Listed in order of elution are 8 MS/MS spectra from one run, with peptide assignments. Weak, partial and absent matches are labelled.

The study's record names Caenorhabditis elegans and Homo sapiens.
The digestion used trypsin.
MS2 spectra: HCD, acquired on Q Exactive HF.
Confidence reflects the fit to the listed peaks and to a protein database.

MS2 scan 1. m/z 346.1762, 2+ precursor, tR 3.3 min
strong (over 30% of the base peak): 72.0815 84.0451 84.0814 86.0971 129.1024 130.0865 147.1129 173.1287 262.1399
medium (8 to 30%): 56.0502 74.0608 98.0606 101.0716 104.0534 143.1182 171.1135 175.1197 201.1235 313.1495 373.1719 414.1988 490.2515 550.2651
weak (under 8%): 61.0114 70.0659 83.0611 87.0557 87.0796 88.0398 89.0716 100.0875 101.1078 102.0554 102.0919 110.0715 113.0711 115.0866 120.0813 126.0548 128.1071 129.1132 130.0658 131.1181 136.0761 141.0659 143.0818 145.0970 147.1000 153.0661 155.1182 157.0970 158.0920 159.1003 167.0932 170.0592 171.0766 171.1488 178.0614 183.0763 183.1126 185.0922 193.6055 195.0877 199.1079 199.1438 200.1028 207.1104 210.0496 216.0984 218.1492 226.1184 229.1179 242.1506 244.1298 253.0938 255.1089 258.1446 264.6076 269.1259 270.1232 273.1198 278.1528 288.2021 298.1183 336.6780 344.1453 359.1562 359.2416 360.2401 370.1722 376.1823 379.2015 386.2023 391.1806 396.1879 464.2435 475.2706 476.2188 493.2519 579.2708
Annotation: no ion series assigned
Sequence: no peptide assigned

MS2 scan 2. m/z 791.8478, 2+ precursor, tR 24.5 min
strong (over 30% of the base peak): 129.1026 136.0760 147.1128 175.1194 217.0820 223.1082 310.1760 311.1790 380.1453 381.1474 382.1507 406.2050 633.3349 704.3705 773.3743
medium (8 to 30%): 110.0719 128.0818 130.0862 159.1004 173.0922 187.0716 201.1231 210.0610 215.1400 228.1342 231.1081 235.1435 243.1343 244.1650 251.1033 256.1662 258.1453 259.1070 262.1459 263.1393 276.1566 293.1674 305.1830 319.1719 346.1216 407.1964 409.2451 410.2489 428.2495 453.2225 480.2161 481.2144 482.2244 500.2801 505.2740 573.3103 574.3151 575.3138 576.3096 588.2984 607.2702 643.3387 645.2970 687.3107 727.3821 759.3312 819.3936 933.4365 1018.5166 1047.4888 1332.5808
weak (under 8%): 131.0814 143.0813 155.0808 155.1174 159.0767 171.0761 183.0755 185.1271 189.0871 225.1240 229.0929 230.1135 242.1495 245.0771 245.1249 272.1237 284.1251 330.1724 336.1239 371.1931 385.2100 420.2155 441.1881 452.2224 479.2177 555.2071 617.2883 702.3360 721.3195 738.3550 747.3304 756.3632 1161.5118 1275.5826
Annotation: no ion series assigned
Sequence: not identified

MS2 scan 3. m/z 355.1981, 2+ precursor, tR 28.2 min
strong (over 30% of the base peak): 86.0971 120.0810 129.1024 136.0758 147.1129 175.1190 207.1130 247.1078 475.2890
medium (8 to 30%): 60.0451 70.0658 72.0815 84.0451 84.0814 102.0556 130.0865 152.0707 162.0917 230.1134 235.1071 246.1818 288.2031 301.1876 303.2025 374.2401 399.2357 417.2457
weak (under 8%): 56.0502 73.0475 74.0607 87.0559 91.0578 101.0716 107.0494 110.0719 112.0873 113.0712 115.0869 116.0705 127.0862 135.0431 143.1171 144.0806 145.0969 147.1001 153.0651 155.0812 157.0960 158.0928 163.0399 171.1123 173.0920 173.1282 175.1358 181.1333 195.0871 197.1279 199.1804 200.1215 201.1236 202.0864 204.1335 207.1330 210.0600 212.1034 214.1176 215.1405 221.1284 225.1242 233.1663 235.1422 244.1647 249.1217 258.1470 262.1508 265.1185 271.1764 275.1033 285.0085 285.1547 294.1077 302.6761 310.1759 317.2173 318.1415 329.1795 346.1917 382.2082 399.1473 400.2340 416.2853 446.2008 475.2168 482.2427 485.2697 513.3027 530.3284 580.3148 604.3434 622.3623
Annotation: no ion series assigned
Sequence: no reliable match

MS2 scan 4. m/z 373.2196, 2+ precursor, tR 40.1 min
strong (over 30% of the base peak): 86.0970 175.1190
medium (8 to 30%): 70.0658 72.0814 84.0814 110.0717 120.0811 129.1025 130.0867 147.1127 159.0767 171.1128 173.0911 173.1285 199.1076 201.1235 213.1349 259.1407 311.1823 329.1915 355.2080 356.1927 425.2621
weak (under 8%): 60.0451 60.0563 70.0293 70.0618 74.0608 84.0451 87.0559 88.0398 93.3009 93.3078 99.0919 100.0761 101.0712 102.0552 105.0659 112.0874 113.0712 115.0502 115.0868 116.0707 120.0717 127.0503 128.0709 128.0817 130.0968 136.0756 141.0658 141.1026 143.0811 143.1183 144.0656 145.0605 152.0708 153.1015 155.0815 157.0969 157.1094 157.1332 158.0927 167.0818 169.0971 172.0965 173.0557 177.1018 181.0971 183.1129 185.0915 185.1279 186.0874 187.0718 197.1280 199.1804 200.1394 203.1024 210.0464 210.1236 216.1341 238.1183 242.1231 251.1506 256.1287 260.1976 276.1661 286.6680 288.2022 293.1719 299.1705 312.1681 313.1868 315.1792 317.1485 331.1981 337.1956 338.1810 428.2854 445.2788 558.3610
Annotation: no ion series assigned
Sequence: no reliable match

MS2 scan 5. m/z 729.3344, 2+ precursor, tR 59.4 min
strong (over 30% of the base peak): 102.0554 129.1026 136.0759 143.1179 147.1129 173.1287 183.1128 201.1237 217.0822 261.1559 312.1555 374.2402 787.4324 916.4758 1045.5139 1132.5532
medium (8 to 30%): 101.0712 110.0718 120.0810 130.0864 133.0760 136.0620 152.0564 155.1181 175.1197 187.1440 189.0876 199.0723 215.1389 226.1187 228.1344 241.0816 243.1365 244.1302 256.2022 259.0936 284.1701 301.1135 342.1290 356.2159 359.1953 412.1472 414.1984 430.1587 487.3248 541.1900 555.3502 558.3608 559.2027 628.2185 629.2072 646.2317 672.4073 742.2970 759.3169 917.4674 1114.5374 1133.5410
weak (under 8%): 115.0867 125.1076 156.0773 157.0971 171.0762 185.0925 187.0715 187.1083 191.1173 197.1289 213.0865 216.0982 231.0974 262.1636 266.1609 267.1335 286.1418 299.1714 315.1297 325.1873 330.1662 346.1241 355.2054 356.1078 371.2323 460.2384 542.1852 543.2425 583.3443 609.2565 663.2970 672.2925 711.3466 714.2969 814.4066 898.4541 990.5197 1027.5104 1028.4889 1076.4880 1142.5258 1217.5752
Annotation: no ion series assigned
Sequence: unknown

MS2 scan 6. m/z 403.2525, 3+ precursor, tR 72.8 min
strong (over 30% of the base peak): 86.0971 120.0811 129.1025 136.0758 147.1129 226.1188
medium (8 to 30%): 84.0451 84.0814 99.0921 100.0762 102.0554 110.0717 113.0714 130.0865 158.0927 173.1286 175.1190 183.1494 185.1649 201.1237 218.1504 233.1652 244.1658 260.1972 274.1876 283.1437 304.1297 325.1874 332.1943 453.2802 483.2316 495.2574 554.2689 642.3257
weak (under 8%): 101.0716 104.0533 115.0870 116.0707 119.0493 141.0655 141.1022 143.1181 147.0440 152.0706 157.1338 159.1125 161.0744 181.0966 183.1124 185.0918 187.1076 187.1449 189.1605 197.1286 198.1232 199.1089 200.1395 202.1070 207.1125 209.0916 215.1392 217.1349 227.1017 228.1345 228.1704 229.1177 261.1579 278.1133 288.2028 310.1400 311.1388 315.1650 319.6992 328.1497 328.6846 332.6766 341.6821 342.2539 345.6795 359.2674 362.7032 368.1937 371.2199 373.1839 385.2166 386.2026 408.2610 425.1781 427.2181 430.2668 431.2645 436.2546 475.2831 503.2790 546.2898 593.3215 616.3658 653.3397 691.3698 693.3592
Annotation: no ion series assigned
Sequence: unassigned

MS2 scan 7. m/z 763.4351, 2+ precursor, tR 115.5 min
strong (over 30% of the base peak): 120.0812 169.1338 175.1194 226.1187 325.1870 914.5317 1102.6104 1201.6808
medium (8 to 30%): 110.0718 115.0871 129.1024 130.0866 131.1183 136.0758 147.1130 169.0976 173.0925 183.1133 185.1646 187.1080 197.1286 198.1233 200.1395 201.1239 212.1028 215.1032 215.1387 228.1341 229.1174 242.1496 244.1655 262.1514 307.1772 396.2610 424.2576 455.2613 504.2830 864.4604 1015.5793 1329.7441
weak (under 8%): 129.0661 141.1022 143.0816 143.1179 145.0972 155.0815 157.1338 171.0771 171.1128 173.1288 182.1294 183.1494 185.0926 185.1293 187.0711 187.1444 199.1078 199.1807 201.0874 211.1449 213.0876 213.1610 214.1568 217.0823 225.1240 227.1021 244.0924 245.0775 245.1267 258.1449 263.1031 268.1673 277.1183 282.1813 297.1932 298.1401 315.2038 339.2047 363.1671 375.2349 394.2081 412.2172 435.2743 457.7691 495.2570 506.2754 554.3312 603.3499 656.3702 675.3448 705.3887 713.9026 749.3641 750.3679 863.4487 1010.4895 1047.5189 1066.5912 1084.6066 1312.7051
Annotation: no ion series assigned
Sequence: unknown

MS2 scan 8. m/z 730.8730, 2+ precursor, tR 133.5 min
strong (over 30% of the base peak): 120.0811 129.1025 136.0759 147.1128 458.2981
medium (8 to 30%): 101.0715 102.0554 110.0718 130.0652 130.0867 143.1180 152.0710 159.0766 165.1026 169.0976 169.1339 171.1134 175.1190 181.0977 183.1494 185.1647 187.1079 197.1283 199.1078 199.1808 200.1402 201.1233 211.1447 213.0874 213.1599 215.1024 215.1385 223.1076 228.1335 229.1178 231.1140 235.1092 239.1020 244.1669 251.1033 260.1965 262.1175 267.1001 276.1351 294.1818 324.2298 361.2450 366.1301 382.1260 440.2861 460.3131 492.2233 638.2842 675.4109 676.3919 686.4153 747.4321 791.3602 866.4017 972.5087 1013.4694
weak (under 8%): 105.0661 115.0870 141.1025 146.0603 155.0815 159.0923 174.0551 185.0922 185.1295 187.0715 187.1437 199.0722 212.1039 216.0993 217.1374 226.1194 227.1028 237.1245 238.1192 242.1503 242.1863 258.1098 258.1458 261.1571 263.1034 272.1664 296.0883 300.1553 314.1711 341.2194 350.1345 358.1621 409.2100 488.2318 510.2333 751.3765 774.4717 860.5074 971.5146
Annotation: no ion series assigned
Sequence: no confident match